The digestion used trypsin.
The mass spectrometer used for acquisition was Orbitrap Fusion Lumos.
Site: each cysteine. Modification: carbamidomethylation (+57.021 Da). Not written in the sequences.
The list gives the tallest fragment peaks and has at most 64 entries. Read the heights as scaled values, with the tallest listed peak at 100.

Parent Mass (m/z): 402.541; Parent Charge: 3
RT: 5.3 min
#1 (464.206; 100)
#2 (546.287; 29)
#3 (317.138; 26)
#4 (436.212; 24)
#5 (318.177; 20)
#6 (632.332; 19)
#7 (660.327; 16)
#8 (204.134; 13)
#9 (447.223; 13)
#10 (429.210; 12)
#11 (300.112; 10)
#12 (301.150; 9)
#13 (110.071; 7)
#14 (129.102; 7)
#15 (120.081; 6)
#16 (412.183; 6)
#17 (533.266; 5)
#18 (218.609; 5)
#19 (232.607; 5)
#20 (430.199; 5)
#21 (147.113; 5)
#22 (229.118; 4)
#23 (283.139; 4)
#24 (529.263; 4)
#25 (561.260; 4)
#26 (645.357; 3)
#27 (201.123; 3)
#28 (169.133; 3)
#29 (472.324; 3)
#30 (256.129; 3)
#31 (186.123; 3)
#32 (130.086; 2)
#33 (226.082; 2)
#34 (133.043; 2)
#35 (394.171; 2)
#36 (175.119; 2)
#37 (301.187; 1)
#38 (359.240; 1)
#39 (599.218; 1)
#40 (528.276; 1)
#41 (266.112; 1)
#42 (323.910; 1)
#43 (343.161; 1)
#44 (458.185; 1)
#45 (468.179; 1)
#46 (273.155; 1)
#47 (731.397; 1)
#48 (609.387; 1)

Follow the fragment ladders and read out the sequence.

With a charge of 3+, the precursor at m/z 402.541 amounts to 1204.601 Da as a neutral molecule.

y ladder from the C-terminus, baseline water + proton = 19.018:
y1 147.113: +128.095 = K
y2 204.134: +57.021 = G
y3 318.177: +114.043 = N
y4 447.223: +129.046 = E
y5 546.287: +99.064 = V
y6 645.357: +99.070 = V
Between the last y ion and the whole peptide (MH+): 560.25 = a stretch that the mass alone does not identify

From a start of one proton (1.007), the b ions read from the N-terminal end:
b2 317.138: +316.131 = a mass that would fit C(+57.02) + R
b3 464.206: +147.068 = F
b4 561.260: +97.054 = P
b5 660.327: +99.067 = V

The steps fix [gap 316.131]FPVVENGK, where a mass stands for residues that they leave open.

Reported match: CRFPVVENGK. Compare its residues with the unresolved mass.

316.131: C(cam)R, 316.132 by calculation
Calculated mass 1204.602 Da; observed 1204.601 Da.

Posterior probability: 99%
Fragment matches: b3 = 464.206 | y5 = 546.287 | b2 = 317.138 | a3 = 436.212 | y3 = 318.177 | a5 = 632.332 | b5 = 660.327 | y2 = 204.134 | y4 = 447.223 | y4-H2O = 429.210 | b2-NH3 = 300.112 | y3-NH3 = 301.150 | y1-H2O = 129.102 | immonium F = 120.081 | a4 = 533.266 | b3²⁺ = 232.607 | y1 = 147.113 | internal VE = 229.118 | y5-NH3 = 529.263 | b4 = 561.260 | y6 = 645.357 | internal VE-CO = 201.123 | y2-H2O = 186.123 | y1-NH3 = 130.086 | a1 = 133.043 | y5-H2O = 528.276 | internal VEN = 343.161